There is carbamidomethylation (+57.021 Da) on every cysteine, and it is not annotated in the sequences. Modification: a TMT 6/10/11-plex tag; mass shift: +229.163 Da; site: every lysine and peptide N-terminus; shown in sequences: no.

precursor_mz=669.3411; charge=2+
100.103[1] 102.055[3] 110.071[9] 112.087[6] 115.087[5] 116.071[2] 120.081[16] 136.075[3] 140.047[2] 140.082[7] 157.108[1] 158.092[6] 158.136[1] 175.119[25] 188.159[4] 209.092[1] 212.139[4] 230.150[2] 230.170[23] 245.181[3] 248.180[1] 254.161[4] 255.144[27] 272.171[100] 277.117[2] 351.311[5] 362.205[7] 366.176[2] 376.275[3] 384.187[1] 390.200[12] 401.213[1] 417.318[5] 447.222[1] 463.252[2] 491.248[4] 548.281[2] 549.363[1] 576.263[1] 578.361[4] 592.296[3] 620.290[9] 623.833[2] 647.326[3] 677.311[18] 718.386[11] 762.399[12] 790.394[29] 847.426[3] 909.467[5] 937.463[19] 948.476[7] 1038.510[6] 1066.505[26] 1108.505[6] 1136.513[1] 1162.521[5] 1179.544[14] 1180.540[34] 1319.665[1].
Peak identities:
mz,ion
175.119,y1 +R
272.171,y2 +P
401.213,y3 +E
548.281,y4 +F
718.386,y6 +GL
847.426,y7 +E
948.476,y8 +T
390.200,b1 +C
491.248,b2 +T
620.290,b3 +E
677.311,b4 +G
790.394,b5 +L
937.463,b6 +F
1066.505,b7 +E
157.108,y1-H2O
158.092,y1-NH3
254.161,y2-H2O
255.144,y2-NH3
384.187,y3-NH3
362.205,a1
463.252,a2
592.296,a3
762.399,a5
909.467,a6
1038.510,a7
277.117,internal FE
447.222,internal EGLF
102.055,E immonium
112.087,R-NH3 immonium
120.081,F immonium
230.170,cleaved tag
Best match: CTEGLFEPR - almost certain, 99%
Modified residues: only the fixed ones
Chemical formula: C55[13C]4H93N14[15N]O18S
Bond coverage: 8 of 8
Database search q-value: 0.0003
Observed mass: 1336.668 Da
Residues the ladder does not order: none

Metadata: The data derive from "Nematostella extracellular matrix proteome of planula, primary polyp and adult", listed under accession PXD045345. The biological material was derived from Nematostella vectensis. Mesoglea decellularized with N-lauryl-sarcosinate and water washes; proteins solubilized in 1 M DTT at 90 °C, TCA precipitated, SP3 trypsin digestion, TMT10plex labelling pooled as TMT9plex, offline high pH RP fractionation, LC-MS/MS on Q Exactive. Experimental condition: material: decellularized mesoglea (extracellular matrix). enzyme=trypsin. Recorded on Q Exactive.